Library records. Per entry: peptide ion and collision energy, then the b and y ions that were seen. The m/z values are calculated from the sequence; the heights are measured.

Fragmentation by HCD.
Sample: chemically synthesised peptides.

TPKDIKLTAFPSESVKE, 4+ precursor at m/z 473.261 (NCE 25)
(148.060 m/z, 9) (y1)
(199.108 m/z, 3) (b2)
(231.632 m/z, 4) (y4(2+))
(276.155 m/z, 21) (y2)
(327.203 m/z, 3) (b3)
(342.208 m/z, 3) (b6(2+))
(375.224 m/z, 6) (y3)
(388.195 m/z, 44) (y7(2+))
(398.750 m/z, 4) (b7(2+))
(433.915 m/z, 2) (b12(3+))
(442.230 m/z, 34) (b4)
(449.274 m/z, 2) (b8(2+))
(461.729 m/z, 2) (y8(2+))
(462.256 m/z, 38) (y4)
(484.792 m/z, 43) (b9(2+))
(555.314 m/z, 9) (b5)
(558.327 m/z, 100) (b10(2+))
(591.298 m/z, 24) (y5)
(606.853 m/z, 2) (b11(2+))
(650.369 m/z, 8) (b12(2+))
(678.330 m/z, 20) (y6)
(683.409 m/z, 3) (b6)
(714.890 m/z, 2) (b13(2+))
(775.383 m/z, 9) (y7)
(796.493 m/z, 1) (b7)

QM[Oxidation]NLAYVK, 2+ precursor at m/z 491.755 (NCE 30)
(147.113 m/z, 91) (y1)
(246.181 m/z, 59) (y2)
(276.101 m/z, 9) (b2)
(390.144 m/z, 1) (b3)
(409.245 m/z, 52) (y3)
(427.726 m/z, 2) (y7(2+))
(480.282 m/z, 100) (y4)
(503.228 m/z, 3) (b4)
(574.265 m/z, 7) (b5)
(593.366 m/z, 25) (y5)
(707.409 m/z, 67) (y6)
(737.329 m/z, 4) (b6)
(836.397 m/z, 2) (b7)
(854.444 m/z, 8) (y7)

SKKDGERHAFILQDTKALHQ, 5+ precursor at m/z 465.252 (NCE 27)
(147.076 m/z, 57) (y1)
(216.134 m/z, 11) (b2)
(284.135 m/z, 20) (y2)
(298.679 m/z, 9) (y5(2+))
(313.498 m/z, 4) (b8(3+))
(337.177 m/z, 11) (b9(3+))
(349.203 m/z, 100) (y6(2+))
(351.861 m/z, 2) (y9(3+))
(386.200 m/z, 20) (b10(3+))
(397.219 m/z, 7) (y3)
(406.717 m/z, 4) (y7(2+))
(423.895 m/z, 9) (b11(3+))
(459.256 m/z, 13) (b4)
(461.589 m/z, 7) (b12(3+))
(468.257 m/z, 48) (y4)
(469.744 m/z, 26) (b8(2+))
(470.746 m/z, 22) (y8(2+))
(504.276 m/z, 11) (b13(3+))
(505.262 m/z, 54) (b9(2+))
(527.288 m/z, 50) (y9(2+))
(542.618 m/z, 37) (b14(3+))
(576.301 m/z, 2) (b15(3+))
(578.797 m/z, 87) (b10(2+))
(583.830 m/z, 30) (y10(2+))
(596.352 m/z, 9) (y5)
(621.999 m/z, 2) (y16(3+))
(635.339 m/z, 67) (b11(2+))
(642.678 m/z, 4) (b17(3+))
(657.364 m/z, 4) (y11(2+))
(660.341 m/z, 2) (y17(3+))
(680.373 m/z, 7) (b18(3+))
(691.881 m/z, 30) (b12(2+))
(692.883 m/z, 9) (y12(2+))
(697.399 m/z, 4) (y6)
(755.910 m/z, 4) (b13(2+))
(812.426 m/z, 11) (y7)
(813.423 m/z, 9) (b14(2+))
(863.947 m/z, 2) (b15(2+))
(940.485 m/z, 2) (y8)

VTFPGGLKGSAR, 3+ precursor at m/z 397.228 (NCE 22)
(201.123 m/z, 13) (b2)
(373.219 m/z, 4) (y8(2+))
(390.210 m/z, 3) (y4)
(421.746 m/z, 78) (y9(2+))
(495.280 m/z, 100) (y10(2+))
(518.305 m/z, 2) (y5)
(545.804 m/z, 58) (y11(2+))
(745.432 m/z, 3) (y8)
(842.484 m/z, 6) (y9)

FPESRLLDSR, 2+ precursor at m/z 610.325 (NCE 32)
(175.119 m/z, 3) (y1)
(245.128 m/z, 4) (b2)
(262.151 m/z, 100) (y2)
(423.743 m/z, 9) (y7(2+))
(536.791 m/z, 3) (y9(2+))
(603.346 m/z, 1) (y5)
(617.304 m/z, 2) (b5)
(958.499 m/z, 74) (b8)
(1045.531 m/z, 1) (b9)

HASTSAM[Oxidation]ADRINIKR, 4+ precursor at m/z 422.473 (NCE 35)
(175.119 m/z, 38) (y1)
(209.103 m/z, 45) (b2)
(267.180 m/z, 1) (y6(3+))
(278.130 m/z, 6) (b6(2+))
(296.135 m/z, 10) (b3)
(303.214 m/z, 8) (y2)
(329.202 m/z, 1) (y8(3+))
(378.213 m/z, 3) (y9(3+))
(397.183 m/z, 12) (b4)
(400.267 m/z, 28) (y6(2+))
(401.892 m/z, 2) (y10(3+))
(416.298 m/z, 5) (y3)
(457.780 m/z, 22) (y7(2+))
(484.215 m/z, 21) (b5)
(493.299 m/z, 100) (y8(2+))
(530.341 m/z, 7) (y4)
(555.252 m/z, 22) (b6)
(566.816 m/z, 35) (y9(2+))
(602.335 m/z, 9) (y10(2+))
(643.425 m/z, 6) (y5)
(645.851 m/z, 5) (y11(2+))

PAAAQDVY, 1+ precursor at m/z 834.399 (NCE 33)
(169.097 m/z, 35) (b2)
(182.081 m/z, 5) (y1)
(240.134 m/z, 93) (b3)
(311.171 m/z, 49) (b4)
(439.230 m/z, 35) (b5)
(554.257 m/z, 100) (b6)
(653.325 m/z, 20) (b7)

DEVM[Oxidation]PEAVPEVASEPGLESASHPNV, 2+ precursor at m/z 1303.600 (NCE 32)
(245.077 m/z, 39) (b2)
(329.182 m/z, 19) (y3)
(344.145 m/z, 100) (b3)
(466.241 m/z, 21) (y4)
(491.181 m/z, 96) (b4)
(553.273 m/z, 10) (y5)
(588.233 m/z, 4) (b5)
(624.310 m/z, 9) (y6)
(711.342 m/z, 25) (y7)
(717.276 m/z, 10) (b6)
(788.313 m/z, 58) (b7)
(840.385 m/z, 13) (y8)
(860.413 m/z, 11) (y17(2+))
(887.382 m/z, 71) (b8)
(1010.490 m/z, 8) (y10)
(1058.513 m/z, 7) (y21(2+))
(1107.543 m/z, 85) (y11)
(1113.477 m/z, 3) (b10)
(1236.585 m/z, 10) (y12)
(1323.618 m/z, 12) (y13)
(1394.655 m/z, 14) (y14)
(1493.723 m/z, 5) (y15)
(1719.818 m/z, 19) (y17)

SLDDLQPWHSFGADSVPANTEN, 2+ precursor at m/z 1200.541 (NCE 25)
(363.151 m/z, 2) (y3)
(431.177 m/z, 2) (b4)
(477.194 m/z, 5) (y4)
(544.261 m/z, 4) (b5)
(645.284 m/z, 100) (y6)
(672.320 m/z, 3) (b6)
(744.352 m/z, 4) (y7)
(926.929 m/z, 2) (b17(2+))
(928.914 m/z, 1) (y17(2+))
(1069.993 m/z, 5) (b20(2+))
(1092.511 m/z, 3) (b9)
(1134.514 m/z, 3) (b21(2+))
(1179.543 m/z, 2) (b10)
(1326.611 m/z, 4) (b11)
(1454.670 m/z, 2) (b13)
(1569.697 m/z, 2) (b14)
(1656.729 m/z, 2) (b15)
(1728.761 m/z, 6) (y16)
(1755.797 m/z, 28) (b16)